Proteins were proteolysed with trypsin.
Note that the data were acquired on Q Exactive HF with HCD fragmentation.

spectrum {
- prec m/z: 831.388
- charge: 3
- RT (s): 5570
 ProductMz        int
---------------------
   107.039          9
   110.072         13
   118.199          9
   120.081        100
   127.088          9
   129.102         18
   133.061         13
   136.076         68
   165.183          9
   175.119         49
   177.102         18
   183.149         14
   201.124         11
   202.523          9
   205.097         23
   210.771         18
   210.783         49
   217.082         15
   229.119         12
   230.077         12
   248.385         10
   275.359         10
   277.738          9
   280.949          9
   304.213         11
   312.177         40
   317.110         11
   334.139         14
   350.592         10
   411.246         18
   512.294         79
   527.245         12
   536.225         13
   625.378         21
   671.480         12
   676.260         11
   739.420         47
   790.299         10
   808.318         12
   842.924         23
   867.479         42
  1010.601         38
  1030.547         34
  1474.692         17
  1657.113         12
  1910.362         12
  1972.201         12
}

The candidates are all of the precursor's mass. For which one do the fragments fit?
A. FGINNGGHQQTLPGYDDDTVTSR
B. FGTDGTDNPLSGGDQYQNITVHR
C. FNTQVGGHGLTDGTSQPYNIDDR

The answer is B, FGTDGTDNPLSGGDQYQNITVHR. b and y ion matches: 4 for A, 12 for B and 1 for C.

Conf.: 0.99
Peaks accounted for: 110.072 = immonium H, 120.081 = immonium F, 136.076 = immonium Y, 175.119 = y1, 177.102 = a2, 201.124 = int(LS), 205.097 = b2, 217.082 = int(TD), 230.077 = int(DN), 312.177 = y2, 317.110 = int(SGGD), 411.246 = y3, 512.294 = y4, 527.245 = int(PLSGGD), 625.378 = y5, 676.260 = b7-H2O, 739.420 = y6, 790.299 = b8-H2O, 808.318 = b8, 842.924 = y15++, 867.479 = y7, 1030.547 = y8, 1474.692 = y13